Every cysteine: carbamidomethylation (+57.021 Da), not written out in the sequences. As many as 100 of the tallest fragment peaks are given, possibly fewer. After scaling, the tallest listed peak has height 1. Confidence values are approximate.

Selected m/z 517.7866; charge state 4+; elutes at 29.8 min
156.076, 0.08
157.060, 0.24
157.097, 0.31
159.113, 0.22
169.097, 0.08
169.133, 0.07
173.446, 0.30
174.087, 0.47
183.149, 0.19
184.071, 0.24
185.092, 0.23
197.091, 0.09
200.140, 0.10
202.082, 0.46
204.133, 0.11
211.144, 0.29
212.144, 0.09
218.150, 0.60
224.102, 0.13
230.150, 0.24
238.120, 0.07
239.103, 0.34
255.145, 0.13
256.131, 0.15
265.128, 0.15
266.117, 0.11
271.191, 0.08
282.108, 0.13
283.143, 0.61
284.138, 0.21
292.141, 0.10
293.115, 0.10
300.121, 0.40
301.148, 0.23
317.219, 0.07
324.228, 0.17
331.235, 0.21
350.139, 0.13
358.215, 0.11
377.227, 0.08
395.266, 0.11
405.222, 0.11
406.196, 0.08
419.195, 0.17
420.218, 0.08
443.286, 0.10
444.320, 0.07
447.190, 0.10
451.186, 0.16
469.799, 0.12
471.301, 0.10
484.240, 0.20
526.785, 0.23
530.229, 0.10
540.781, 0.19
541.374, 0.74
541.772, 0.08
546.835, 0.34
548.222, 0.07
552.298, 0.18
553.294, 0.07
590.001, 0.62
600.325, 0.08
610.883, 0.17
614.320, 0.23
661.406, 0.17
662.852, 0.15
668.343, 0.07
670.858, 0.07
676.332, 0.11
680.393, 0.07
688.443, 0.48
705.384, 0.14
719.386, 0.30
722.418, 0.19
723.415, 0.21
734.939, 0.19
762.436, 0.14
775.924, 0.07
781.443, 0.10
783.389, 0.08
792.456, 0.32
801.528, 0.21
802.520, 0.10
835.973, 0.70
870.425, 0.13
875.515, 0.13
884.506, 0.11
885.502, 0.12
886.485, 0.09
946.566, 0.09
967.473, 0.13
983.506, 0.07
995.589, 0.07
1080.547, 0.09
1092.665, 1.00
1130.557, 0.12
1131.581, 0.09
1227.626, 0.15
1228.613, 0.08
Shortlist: {"NSVPSDFTKPGHIFPLIAK": "99%"}
Mods: none
Monoisotopic mass: 2067.1153 Da
Mass error: +1.0 ppm
Protein's organism: Fusobacterium nucleatum
Measured neutral mass: 2067.117 Da
Order taken from the database: N1-S2, P10-G11, A18-K19
Assignments: y2+ = 218.150, y3+ = 331.235, y4+ = 444.320, y5+ = 541.374, y5++ = 271.191, y6+ = 688.443, y7+ = 801.528, y8++ = 469.799, y10+ = 1092.665, y10++ = 546.835, y11++ = 610.883, y12++ = 661.406, y13++ = 734.939, y14++ = 792.456, y15++ = 835.973, y16++ = 884.506, y16+++ = 590.001, b2+ = 202.082, b3+ = 301.148, b11+ = 1130.557, y2-H2O+ = 200.140, b2-H2O+ = 184.071, b3-H2O+ = 283.143, a2+ = 174.087, internal PS-CO = 157.097, internal PL-CO = 183.149, internal PS = 185.092, internal PL = 211.144, internal TK = 230.150, internal PSD-H2O = 282.108, internal PGH = 292.141, internal PSD = 300.121, internal PLI = 324.228, internal SDF = 350.139, internal IFP = 358.215, internal PLIA = 395.266, internal PSDF = 447.190, internal SDFT = 451.186, internal IFPL = 471.301, internal PGHIF = 552.298, internal PSDFTK = 676.332

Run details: The material is from Fusobacterium nucleatum subsp. nucleatum ATCC 23726. The sample: strain: ATCC 23726. The digestion used trypsin. Spectra from Orbitrap Fusion, fragmentation method HCD.